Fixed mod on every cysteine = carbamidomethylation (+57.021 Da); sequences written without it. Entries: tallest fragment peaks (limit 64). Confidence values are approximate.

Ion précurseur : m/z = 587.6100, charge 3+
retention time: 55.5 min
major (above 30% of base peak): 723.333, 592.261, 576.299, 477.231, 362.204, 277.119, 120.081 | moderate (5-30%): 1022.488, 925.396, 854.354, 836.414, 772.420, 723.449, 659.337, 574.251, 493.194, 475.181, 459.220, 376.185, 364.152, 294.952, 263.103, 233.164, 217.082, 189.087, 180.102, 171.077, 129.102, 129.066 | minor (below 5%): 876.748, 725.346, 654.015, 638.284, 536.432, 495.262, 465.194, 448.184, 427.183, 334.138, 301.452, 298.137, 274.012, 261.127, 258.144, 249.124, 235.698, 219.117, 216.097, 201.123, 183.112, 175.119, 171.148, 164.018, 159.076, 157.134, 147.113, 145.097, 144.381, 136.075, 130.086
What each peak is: 147.113 [y1 +K]; 362.204 [y3 +SQ]; 477.231 [y4 +D]; 576.299 [y5 +V]; 723.333 [y6 +M[+15.9949]]; 836.414 [y7 +L]; 1022.488 [y9 +DA]; 217.082 [b2 +TD]; 364.152 [b3 +F]; 493.194 [b4 +E]; 592.261 [b5 +V]; 854.354 [b7 +FD]; 925.396 [b8 +A]; 129.102 [y1-H2O]; 130.086 [y1-NH3]; 258.144 [y2-NH3]; 459.220 [y4-H2O]; 659.337 [y6-CH4SO]; 772.420 [y7-CH4SO]; 475.181 [b4-H2O]; 574.251 [b5-H2O]; 189.087 [a2]; 216.097 [internal SQ]; 249.124 [internal FE-CO]; 261.127 [internal LM[+15.9949]]; 263.103 [internal DF]; 277.119 [internal FE]; 334.138 [internal FDA]; 376.185 [internal FEV]; 120.081 [imm. F]
Proposed peptides:
1. TDFEVFDALM[+15.9949]VDSQK [0.90]
Modifications: oxidation on M10
Elemental formula: C77H117N17O28S
Theoretical neutral mass: 1759.7975 Da
Matched intensity: 82%
Bond coverage: 12 of 14
From protein: 5'-AMP-activated protein kinase subunit beta-1 (PRKAB1, Q9Y478)
Residues: 158-172
Taxon: Homo sapiens
Neutral mass: 1759.808 Da
Order not shown by the fragments: T1-D2, S13-Q14

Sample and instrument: The material is from Homo sapiens. Digestion was done with trypsin. The method of fragmentation was HCD.